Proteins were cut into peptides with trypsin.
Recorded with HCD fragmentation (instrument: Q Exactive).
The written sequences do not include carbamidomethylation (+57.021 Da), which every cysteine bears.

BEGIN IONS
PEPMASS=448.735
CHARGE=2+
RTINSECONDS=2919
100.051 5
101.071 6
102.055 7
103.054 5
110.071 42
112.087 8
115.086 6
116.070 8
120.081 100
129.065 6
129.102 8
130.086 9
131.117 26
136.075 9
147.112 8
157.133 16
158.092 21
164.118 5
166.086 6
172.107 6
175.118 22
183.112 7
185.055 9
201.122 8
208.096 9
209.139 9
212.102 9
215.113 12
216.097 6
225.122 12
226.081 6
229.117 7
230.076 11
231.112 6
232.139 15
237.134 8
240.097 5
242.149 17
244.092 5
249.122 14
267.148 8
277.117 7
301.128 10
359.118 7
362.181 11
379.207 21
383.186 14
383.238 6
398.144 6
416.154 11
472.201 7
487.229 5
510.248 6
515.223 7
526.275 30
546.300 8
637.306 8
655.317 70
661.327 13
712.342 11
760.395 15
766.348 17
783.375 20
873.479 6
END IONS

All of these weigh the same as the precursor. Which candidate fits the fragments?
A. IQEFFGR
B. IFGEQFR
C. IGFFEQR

Candidate A.

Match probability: 99%
Labelled peaks: {"120.081": "immonium F", "655.317": "y5", "526.275": "y4", "175.118": "y1", "379.207": "y3", "158.092": "y1-NH3", "783.375": "y6", "242.149": "b2", "766.348": "y6-NH3", "232.139": "y2", "249.122": "EF-CO internal", "383.186": "y6-H2O++", "225.122": "b2-NH3", "215.113": "y2-NH3", "362.181": "y3-NH3", "112.087": "immonium R-NH3", "637.306": "y5-H2O", "277.117": "EF internal", "102.055": "immonium E", "101.071": "immonium Q"}
Likely interfering peptide: LDNEIVDYHVK, charge 3, m/z 448.90; its peaks: y1 147.112, b2 229.117, y3 383.238, b4 472.201, y4 546.300, y5 661.327, y6 760.395, y7 873.479